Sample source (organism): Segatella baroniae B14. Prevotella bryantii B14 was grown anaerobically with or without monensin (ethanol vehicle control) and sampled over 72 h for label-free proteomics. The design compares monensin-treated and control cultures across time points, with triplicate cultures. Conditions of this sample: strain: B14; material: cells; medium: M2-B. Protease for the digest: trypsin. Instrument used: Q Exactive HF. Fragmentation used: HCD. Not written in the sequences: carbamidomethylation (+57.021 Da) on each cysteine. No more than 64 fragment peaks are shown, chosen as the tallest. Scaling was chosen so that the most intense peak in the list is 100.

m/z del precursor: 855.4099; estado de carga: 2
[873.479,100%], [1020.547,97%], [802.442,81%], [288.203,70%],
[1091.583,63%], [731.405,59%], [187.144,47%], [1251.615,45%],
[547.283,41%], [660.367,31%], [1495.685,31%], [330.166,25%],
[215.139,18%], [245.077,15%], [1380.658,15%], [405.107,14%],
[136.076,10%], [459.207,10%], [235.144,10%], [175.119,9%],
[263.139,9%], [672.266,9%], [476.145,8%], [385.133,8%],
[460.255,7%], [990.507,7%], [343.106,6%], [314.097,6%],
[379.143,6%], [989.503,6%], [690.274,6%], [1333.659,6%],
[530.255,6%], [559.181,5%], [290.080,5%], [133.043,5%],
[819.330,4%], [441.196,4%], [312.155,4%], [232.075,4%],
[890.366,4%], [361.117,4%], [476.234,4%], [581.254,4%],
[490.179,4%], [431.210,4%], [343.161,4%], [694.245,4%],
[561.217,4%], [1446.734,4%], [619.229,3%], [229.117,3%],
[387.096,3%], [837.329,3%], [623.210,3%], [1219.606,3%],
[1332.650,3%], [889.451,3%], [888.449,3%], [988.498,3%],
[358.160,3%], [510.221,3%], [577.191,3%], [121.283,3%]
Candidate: TLDECAFAAAISGDLR (almost certain, 99%)
Modified residues: only the fixed ones | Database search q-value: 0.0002 | Source protein: Putative lipoprotein (PBR_0668, D8DZR1) | Protein positions: 202-217 | Taxon: Segatella baroniae | Residues whose order the peaks leave open: T1-L2, G13-D14
Marked peaks: {"873.479": "y9", "1020.547": "y10", "802.442": "y8", "288.203": "y2", "1091.583": "y11", "731.405": "y7", "187.144": "a2", "1251.615": "y12", "547.283": "y5", "660.367": "y6", "1495.685": "y14", "330.166": "b3", "215.139": "b2", "245.077": "int(DE)", "1380.658": "y13", "405.107": "int(DEC)", "459.207": "b4", "175.119": "y1", "672.266": "b6-H2O", "476.145": "int(DECA)", "460.255": "y4", "343.106": "int(ECA-H2O)", "379.143": "int(CAF)", "690.274": "b6", "530.255": "y5-NH3", "290.080": "int(EC)", "133.043": "immonium C(cam)", "819.330": "b7-H2O", "441.196": "b4-H2O", "312.155": "b3-H2O", "232.075": "int(CA)", "890.366": "b8-H2O", "361.117": "int(ECA)", "431.210": "a4", "229.117": "int(LD)", "387.096": "int(DEC-H2O)", "358.160": "int(LDE)"}